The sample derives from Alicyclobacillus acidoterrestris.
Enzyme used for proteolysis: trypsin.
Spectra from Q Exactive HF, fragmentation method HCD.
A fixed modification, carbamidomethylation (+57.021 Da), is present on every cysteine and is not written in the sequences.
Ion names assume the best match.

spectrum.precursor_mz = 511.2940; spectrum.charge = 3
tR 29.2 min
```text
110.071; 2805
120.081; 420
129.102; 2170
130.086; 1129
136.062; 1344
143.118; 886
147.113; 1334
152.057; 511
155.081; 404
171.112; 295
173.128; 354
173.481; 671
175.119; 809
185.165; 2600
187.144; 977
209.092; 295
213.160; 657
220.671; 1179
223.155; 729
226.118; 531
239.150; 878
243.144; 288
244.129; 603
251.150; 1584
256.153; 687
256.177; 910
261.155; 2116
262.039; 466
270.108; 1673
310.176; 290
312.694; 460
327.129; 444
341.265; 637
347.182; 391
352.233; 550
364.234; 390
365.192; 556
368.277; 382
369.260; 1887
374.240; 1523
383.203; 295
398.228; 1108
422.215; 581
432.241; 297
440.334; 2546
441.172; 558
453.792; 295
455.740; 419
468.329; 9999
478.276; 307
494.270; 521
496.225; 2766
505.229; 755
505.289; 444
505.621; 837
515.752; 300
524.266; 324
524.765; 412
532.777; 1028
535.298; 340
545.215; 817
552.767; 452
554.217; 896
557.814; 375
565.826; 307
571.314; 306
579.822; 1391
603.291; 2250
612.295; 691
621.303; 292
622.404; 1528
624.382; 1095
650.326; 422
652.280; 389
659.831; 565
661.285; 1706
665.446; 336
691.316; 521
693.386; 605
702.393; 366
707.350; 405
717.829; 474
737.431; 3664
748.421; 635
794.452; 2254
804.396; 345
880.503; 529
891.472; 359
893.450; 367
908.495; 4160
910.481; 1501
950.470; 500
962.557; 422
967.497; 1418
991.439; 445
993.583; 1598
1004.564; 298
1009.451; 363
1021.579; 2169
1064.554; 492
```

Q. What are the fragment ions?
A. 110.071 (H immonium) | 120.081 (b2-NH3^2) | 129.102 (y1-H2O) | 130.086 (y1-NH3) | 147.113 (y1) | 155.081 (PG internal) | 185.165 (LV-CO internal) | 213.160 (LV internal) | 223.155 (IH-CO internal) | 239.150 (b2-NH3) | 243.144 (y2-H2O) | 244.129 (y2-NH3) | 251.150 (IH internal) | 256.153 (y4^2) | 256.177 (b2) | 261.155 (y2) | 270.108 (PGD internal) | 312.694 (y5^2) | 327.129 (PGDG internal) | 341.265 (a3) | 352.233 (b3-NH3) | 364.234 (IHI internal) | 365.192 (NIH internal) | 369.260 (b3) | 374.240 (y3) | 398.228 (y7^2) | 422.215 (GNIH internal) | 440.334 (a4) | 441.172 (PGDGN internal) | 455.740 (y8^2) | 468.329 (b4) | 478.276 (y13^3) | 494.270 (y4-NH3) | 505.289 (precursor-H2O^3) | 505.621 (precursor-NH3^3) | 524.266 (y10-NH3^2) | 524.765 (y10-NH3^2 M+1) | 532.777 (y10^2) | 571.314 (b11-NH3^2) | 579.822 (b11^2) | 622.404 (b6) | 624.382 (y5) | 693.386 (b13^2) | 737.431 (b7) | 794.452 (b8) | 880.503 (a9) | 891.472 (b9-NH3) | 893.450 (y8-NH3) | 908.495 (b9) | 910.481 (y8) | 950.470 (y9-NH3) | 967.497 (y9) | 993.583 (a10) | 1021.579 (b10) | 1064.554 (y10)

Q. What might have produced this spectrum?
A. VRLVPGDGNIHINK
Certainty: 0.99